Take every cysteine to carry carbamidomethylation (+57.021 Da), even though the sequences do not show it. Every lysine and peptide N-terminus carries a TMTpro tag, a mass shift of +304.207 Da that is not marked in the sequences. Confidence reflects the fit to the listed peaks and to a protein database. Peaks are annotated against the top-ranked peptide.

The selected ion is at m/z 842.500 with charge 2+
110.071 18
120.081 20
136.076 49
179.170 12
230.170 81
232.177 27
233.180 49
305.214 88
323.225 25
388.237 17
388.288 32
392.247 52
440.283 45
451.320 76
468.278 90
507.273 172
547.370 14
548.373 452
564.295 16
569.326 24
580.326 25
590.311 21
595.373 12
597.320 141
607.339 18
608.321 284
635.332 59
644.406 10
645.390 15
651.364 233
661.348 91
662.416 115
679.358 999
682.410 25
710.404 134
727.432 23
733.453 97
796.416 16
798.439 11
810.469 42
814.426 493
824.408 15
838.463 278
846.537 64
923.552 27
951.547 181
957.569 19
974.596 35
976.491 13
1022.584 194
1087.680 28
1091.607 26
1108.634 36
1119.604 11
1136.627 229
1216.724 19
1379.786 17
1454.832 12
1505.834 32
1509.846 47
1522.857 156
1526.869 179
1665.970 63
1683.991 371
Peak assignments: y1 +K (451.32) | y2 +P (548.37) | y3 +N (662.42) | y4 +A (733.45) | y5 +L (846.54) | y6 +Q (974.60) | y7 +L (1087.68) | y8 +E (1216.72) | b1 +Y (468.28) | b2 +E (597.32) | b3 +L (710.40) | b4 +Q (838.46) | b5 +L (951.55) | b6 +A (1022.58) | b7 +N (1136.63) | y3-H2O (644.41) | y3-NH3 (645.39) | y6-NH3 (957.57) | b7-NH3 (1119.60) | a1 (440.28) | a2 (569.33) | a3 (682.41) | a4 (810.47) | a5 (923.55) | a7 (1108.63) | precursor (1683.99) | imm(Y) (136.08) | intact tag (305.21)
Candidate: YELQLANPK (almost certain, 99%)
Modified residues: only the fixed ones | Elemental formula: C65[13C]14H128N14[15N]4O21 | Calculated monoisotopic mass: 1682.9853 Da | Bonds covered: 8 of 8 | Precursor neutral mass: 1682.985 Da | Stretches of unproven order: none

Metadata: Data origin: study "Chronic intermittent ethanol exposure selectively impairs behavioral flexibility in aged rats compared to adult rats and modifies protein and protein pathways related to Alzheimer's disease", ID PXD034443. The sample analysed here came from Rattus norvegicus. Conditions of this sample: material: hippocampus; time: aged (70 weeks old at start); tmt mix: ethanol gavage and water gavage rats; fraction: 7. Enzymatic digestion was performed using trypsin. Note that the instrument was Q Exactive HF.